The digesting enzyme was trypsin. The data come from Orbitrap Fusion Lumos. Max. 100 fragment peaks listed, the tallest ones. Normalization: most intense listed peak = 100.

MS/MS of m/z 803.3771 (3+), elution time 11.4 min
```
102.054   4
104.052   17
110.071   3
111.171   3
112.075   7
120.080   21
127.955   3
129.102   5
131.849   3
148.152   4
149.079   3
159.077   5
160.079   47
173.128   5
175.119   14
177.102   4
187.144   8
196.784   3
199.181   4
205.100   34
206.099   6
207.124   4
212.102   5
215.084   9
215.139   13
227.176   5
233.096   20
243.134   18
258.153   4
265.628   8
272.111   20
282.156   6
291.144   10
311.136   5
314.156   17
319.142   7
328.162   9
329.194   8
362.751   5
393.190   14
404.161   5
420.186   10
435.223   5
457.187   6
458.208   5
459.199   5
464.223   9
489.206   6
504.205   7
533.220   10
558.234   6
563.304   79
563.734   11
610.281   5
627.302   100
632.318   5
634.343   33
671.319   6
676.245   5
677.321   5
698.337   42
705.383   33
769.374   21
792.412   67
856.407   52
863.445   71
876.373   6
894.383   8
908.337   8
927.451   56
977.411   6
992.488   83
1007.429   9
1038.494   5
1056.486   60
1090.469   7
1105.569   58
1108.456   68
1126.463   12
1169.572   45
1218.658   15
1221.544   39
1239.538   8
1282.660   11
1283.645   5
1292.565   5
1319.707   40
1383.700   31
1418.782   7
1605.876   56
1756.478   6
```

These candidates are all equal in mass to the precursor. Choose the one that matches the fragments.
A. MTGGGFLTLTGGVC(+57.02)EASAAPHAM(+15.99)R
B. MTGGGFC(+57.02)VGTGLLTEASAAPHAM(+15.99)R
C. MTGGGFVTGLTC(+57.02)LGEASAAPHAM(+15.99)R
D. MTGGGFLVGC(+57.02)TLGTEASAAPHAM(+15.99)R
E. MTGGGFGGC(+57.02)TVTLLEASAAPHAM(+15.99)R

Candidate E, MTGGGFGGC(+57.02)TVTLLEASAAPHAM(+15.99)R.

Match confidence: 0.99
Marked peaks: 102.054 [imm E], 104.052 [imm M], 110.071 [imm H], 120.080 [imm F], 159.077 [internal TG], 175.119 [y1], 187.144 [internal TL-CO], 199.181 [internal LL-CO], 205.100 [a2], 215.084 [b2-H2O], 215.139 [internal TL], 227.176 [internal LL], 233.096 [b2], 243.134 [internal LE], 258.153 [y2-CH4SO], 265.628 [y4++], 282.156 [y5-CH4SO++], 314.156 [y5++], 329.194 [y3-CH4SO], 393.190 [y3], 404.161 [b5], 464.223 [y9++], 533.220 [b6-H2O], 563.304 [y5-CH4SO], 610.281 [y5-NH3], 627.302 [y5], 634.343 [y6-CH4SO], 698.337 [y6], 769.374 [y7], 792.412 [y15++], 856.407 [y8], 863.445 [y9-CH4SO], 908.337 [b10-H2O], 927.451 [y9], 992.488 [y10-CH4SO], 1056.486 [y10], 1105.569 [y11-CH4SO], 1108.456 [b12-H2O], 1126.463 [b12], 1169.572 [y11], 1218.658 [y12-CH4SO], 1221.544 [b13-H2O], 1239.538 [b13], 1282.660 [y12], 1319.707 [y13-CH4SO], 1383.700 [y13]